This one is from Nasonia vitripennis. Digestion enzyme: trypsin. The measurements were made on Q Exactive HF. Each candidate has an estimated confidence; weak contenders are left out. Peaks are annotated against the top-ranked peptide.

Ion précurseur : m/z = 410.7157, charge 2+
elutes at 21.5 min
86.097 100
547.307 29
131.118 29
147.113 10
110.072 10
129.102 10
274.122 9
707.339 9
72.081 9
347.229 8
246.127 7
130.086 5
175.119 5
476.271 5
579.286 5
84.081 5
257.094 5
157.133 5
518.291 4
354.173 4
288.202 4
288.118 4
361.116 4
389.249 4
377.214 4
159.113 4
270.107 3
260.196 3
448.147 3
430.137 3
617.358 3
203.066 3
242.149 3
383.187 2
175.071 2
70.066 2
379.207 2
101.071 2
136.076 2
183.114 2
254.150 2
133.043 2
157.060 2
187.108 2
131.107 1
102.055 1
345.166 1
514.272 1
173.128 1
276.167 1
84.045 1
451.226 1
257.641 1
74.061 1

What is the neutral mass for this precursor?
819.417 Da, where the mass equals 2 times (m/z − 1.00728).

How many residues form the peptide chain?
7 amino acid residues.

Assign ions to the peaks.
147.113 y1 +K; 260.196 y2 +I; 347.229 y3 +S; 476.271 y4 +E; 547.307 y5 +A; 707.339 y6 +C(cam); 354.173 y6^2+; 274.122 b2 +LC(cam); 129.102 y1-H2O; 130.086 y1-NH3; 345.166 y6-H2O^2+; 246.127 a2; 270.107 int(AES-H2O); 288.118 int(AES); 361.116 int(C(cam)AE); 448.147 int(C(cam)AES); 84.045 Imm-E-H2O; 84.081 Imm-K-NH3; 86.097 Imm-L/I; 102.055 Imm-E; 133.043 Imm-C(cam)

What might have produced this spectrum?
LC(cam)AESIK - 99%